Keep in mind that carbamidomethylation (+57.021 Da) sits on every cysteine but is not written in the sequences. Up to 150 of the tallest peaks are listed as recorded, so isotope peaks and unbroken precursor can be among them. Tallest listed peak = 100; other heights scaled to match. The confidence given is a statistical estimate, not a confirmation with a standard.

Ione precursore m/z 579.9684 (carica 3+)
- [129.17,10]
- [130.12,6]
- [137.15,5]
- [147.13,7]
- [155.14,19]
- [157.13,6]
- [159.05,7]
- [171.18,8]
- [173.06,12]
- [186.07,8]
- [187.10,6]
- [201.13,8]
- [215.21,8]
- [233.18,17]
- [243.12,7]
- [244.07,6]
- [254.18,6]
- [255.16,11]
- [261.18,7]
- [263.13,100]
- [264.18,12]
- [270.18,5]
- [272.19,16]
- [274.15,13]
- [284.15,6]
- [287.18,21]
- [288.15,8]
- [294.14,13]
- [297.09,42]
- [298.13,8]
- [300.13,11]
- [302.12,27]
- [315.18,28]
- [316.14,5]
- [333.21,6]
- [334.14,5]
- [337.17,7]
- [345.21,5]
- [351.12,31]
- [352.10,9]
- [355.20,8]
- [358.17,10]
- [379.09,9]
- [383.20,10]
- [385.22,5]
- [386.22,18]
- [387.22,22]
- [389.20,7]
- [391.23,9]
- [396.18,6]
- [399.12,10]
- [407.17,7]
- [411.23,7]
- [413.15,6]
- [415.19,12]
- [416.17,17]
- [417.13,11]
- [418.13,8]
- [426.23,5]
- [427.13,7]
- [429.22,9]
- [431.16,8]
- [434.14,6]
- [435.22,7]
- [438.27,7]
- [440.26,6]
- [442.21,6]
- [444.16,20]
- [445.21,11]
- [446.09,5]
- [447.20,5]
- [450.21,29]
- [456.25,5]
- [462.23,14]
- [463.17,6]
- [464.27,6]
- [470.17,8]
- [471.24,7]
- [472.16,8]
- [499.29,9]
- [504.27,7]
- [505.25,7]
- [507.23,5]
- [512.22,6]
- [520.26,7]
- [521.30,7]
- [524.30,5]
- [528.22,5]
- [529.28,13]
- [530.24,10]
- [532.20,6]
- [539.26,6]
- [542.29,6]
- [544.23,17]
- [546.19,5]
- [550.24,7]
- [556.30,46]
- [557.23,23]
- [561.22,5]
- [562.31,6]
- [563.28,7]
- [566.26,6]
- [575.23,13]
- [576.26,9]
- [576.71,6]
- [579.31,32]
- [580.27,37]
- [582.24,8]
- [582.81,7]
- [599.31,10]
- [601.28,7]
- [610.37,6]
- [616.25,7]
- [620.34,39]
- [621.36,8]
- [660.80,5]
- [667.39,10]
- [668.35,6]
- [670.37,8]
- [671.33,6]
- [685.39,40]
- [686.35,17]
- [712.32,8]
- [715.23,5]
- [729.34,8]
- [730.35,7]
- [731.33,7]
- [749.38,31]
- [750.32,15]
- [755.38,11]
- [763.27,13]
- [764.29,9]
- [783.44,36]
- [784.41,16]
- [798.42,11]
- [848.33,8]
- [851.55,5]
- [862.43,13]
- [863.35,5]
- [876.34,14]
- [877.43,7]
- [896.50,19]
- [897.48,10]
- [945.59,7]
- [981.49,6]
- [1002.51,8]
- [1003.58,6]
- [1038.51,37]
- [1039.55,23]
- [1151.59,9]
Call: EGQFIPGFIEGIVGM(+15.99)K
Match probability: 99%
Mods: oxidation on M15
Matched intensity: 25%
Bond coverage: 12 of 15
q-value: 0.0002
Source protein: Trigger factor (tig, Q118P4)
Position in protein: 206-221
Species: Trichodesmium erythraeum
Measured neutral mass: 1736.883 Da
Order not shown by the fragments: E1-Q3, P6-G7
What each peak is: 147.13 [y_1], 159.05 [a_2], 287.18 [a_3], 294.14 [y_2], 297.09 [b_3-H2O], 315.18 [b_3], 351.12 [y_3], 352.10 [y_3 isotope], 444.16 [b_4-H2O], 450.21 [y_4], 462.23 [b_4], 463.17 [b_4 isotope], 505.25 [y_9 2+], 563.28 [y_5], 575.23 [b_5], 620.34 [y_6], 621.36 [y_6 isotope], 685.39 [b_13-H2O 2+], 729.34 [b_7], 731.33 [y_7-H2O], 749.38 [y_7], 750.32 [y_7 isotope], 862.43 [y_8], 863.35 [y_8 isotope], 876.34 [b_8], 877.43 [b_8 isotope]

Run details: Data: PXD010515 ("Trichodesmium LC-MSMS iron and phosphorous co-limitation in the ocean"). The biological source of the sample is Trichodesmium erythraeum IMS101. Sample conditions: strain: IMS101. Protease for the digest: trypsin. Data acquired on Orbitrap Fusion. Low-resolution MS/MS; allow 0.5 m/z on fragment masses.